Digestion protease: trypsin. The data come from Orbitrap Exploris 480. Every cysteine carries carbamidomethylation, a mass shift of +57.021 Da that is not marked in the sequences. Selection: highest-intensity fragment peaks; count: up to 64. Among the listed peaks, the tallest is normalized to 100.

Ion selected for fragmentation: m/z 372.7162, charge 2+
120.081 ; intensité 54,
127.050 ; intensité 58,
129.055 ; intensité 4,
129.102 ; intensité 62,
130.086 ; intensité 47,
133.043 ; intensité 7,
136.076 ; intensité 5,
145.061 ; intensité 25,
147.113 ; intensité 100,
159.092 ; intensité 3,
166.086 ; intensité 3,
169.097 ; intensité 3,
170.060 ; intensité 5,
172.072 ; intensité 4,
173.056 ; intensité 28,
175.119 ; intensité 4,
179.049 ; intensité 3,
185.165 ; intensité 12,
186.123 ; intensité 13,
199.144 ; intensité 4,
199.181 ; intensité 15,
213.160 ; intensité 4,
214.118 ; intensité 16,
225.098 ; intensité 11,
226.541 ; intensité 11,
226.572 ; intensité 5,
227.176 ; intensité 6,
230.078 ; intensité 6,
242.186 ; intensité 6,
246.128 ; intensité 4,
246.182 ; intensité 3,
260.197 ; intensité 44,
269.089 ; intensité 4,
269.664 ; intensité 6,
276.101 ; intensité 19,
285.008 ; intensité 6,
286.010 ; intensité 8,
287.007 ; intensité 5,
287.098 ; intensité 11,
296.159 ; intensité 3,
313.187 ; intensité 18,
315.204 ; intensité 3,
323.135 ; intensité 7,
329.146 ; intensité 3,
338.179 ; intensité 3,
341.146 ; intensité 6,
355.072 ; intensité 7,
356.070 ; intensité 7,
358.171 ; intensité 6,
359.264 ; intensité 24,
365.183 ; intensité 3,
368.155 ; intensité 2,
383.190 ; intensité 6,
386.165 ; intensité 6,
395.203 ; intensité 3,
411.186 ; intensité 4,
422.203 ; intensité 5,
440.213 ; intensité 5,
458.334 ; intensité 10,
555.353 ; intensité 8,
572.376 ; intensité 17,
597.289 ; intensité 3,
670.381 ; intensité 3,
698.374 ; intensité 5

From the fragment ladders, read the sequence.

Precursor m/z = 372.7162, charge = 2+, neutral mass = 743.418 Da.

y-ion ladder, read starting at the C-terminus, from H2O plus a proton (19.018):
y1 147.113: +128.095 = K
y2 260.197: +113.084 = L/I
y3 359.264: +99.067 = V
y4 458.334: +99.070 = V
y5 572.376: +114.042 = N
Taking the last y ion from MH+ leaves 172.05 = possibly D + G (order not shown)

b ions in order from the N-terminus, measured from a proton (1.007):
b2 173.056: +172.049 = possibly D + G (order not shown)
b3 287.098: +114.042 = N
b4 386.165: +99.067 = V
Step from the final b ion to the whole peptide (MH+ - H2O): 340.25 = a gap (residues unknown)

The steps fix {172.049}NVVLK, where a mass stands for residues that they leave open. Leu and Ile weigh the same, so both are written L.

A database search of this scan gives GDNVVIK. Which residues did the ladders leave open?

The gap of 172.049 is GD, calculated 172.048.
The whole peptide comes to 743.418 Da, against 743.418 measured.

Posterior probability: 0.98
Matched peaks: 129.102 is y(1)-H2O, 130.086 is y(1)-NH3, 145.061 is a(2), 147.113 is y(1), 173.056 is b(2), 185.165 is int VI-CO, 186.123 is int NV-CO, 199.144 is int VV, 213.160 is int VI, 214.118 is int NV, 230.078 is int DN, 242.186 is y(2)-H2O, 260.197 is y(2), 269.089 is b(3)-H2O, 287.098 is b(3), 313.187 is int NVV, 329.146 is int DNV, 358.171 is a(4), 359.264 is y(3), 368.155 is b(4)-H2O, 386.165 is b(4), 458.334 is y(4), 555.353 is y(5)-NH3, 572.376 is y(5), 670.381 is y(6)-NH3